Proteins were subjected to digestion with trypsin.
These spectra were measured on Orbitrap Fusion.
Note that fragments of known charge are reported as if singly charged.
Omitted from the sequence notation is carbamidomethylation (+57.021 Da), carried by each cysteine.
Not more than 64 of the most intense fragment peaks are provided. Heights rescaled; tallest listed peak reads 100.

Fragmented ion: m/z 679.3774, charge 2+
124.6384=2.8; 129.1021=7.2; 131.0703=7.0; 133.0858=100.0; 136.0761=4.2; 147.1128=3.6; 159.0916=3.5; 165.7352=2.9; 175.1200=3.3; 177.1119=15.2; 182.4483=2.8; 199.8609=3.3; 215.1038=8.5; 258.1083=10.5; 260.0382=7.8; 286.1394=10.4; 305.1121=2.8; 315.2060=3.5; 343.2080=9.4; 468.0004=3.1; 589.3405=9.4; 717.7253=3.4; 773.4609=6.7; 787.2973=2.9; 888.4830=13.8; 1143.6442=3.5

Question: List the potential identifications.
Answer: VDAALDALFVAPR
Probability: 99%
Other candidates: nothing close

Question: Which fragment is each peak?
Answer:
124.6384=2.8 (none); 129.1021=7.2 (none); 131.0703=7.0 (none); 133.0858=100.0 (none); 136.0761=4.2 (none); 147.1128=3.6 (none); 159.0916=3.5 (none); 165.7352=2.9 (none); 175.1200=3.3 (y1); 177.1119=15.2 (none); 182.4483=2.8 (none); 199.8609=3.3 (none); 215.1038=8.5 (b2); 258.1083=10.5 (DAA internal); 260.0382=7.8 (none); 286.1394=10.4 (b3); 305.1121=2.8 (none); 315.2060=3.5 (none); 343.2080=9.4 (y3); 468.0004=3.1 (none); 589.3405=9.4 (y5); 717.7253=3.4 (none); 773.4609=6.7 (y7); 787.2973=2.9 (none); 888.4830=13.8 (y8); 1143.6442=3.5 (y11)

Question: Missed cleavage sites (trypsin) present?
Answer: No missed cleavages.

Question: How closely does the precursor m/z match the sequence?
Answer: Referenced to the computed m/z of 679.3774, the error is +0.1 ppm.